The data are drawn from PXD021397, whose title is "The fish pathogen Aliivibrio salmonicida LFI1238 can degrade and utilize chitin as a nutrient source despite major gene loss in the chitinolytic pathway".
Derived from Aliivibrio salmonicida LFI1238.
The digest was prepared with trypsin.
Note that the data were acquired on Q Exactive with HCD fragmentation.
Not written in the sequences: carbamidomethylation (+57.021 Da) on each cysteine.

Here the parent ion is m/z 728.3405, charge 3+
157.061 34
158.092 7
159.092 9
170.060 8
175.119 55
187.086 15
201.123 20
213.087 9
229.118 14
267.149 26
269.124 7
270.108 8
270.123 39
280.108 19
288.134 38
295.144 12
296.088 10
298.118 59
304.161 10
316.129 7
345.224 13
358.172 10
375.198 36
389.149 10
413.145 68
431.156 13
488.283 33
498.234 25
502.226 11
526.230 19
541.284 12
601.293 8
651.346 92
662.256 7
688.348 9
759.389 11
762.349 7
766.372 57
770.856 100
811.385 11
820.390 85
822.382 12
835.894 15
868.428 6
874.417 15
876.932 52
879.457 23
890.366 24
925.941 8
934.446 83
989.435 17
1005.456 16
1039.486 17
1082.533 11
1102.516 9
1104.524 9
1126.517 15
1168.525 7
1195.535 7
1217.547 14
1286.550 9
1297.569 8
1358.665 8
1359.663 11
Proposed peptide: EWDLVSREECLDYLAER, probability 0.99
Chemical formula: C94H143N25O33S
Calculated mass: 2182.0001 Da
Cleavages seen: 14 of 16
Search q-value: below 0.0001
Species: Aliivibrio salmonicida
Measured neutral mass: 2182.000 Da
Residues the ladder does not order: E1-W2, S6-R7
Peaks accounted for: y1 (175.119); y2 (304.161); y3 (375.198); y4 (488.283); y5 (651.346); y6 (766.372); y7 (879.457); y8 (1039.486); y9 (1168.525); y10 (1297.569); y12²⁺ (770.856); y13²⁺ (820.390); y14²⁺ (876.932); y15²⁺ (934.446); b2 (316.129); b3 (431.156); y1-NH3 (158.092); y3-NH3 (358.172); y12-NH3²⁺ (762.349); y13-H2O²⁺ (811.385); y15-NH3²⁺ (925.941); b2-H2O (298.118); b3-H2O (413.145); b4-H2O (526.230); b7-H2O (868.428); b9-H2O (1126.517); b10-H2O (1286.550); a2 (288.134); int. DL-CO (201.123); int. DL (229.118); int. CLD (389.149); int. SREE (502.226); immonium W (159.092)